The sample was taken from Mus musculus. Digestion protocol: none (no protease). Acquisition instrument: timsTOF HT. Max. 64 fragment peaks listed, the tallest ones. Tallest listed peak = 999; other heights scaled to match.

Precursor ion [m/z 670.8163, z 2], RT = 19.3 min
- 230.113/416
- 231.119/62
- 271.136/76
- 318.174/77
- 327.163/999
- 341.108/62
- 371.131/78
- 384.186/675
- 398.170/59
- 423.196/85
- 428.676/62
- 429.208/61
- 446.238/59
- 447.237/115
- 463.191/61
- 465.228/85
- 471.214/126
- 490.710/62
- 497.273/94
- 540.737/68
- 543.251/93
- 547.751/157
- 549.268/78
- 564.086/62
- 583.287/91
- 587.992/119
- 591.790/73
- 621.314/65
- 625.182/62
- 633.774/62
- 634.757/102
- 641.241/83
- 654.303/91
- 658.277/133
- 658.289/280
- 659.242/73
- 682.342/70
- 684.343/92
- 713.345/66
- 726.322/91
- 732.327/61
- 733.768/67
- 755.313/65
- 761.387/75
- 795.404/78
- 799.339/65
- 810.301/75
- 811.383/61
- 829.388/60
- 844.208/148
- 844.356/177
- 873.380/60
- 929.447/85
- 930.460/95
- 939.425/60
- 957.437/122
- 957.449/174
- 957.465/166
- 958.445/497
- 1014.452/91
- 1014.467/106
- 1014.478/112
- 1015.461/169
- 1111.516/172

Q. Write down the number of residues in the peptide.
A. 12 residues in total.

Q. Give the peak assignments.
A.
m/z 230.113: y2 +PN
m/z 327.163: y3 +P
m/z 384.186: y4 +G
m/z 497.273: y5 +I
m/z 429.208: b4
m/z 543.251: b5 +N
m/z 658.277: b6 +D
m/z 844.356: b7 +W
m/z 957.437: b8 +I
m/z 1014.467: b9 +G
m/z 1111.516: b10 +P
m/z 939.425: b8-H2O
m/z 547.751: b10-NH3++
m/z 929.447: a8
m/z 231.119: y2 isotope

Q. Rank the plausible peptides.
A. GKDQNDWIGPPN
Assignment confidence: 0.99

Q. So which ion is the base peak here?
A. What appears at m/z 327.163 is y3, namely the last 3 residues (PPN), charge 1+.

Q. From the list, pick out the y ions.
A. y2, y3, y4 and y5.

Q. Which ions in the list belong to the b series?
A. b4, b5, b6, b7, b8, b9 and b10.

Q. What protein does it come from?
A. Pancreatic alpha-amylase 2a5 (Amy2a5, P00688), residues 363 to 374 (shared; other genes: 3).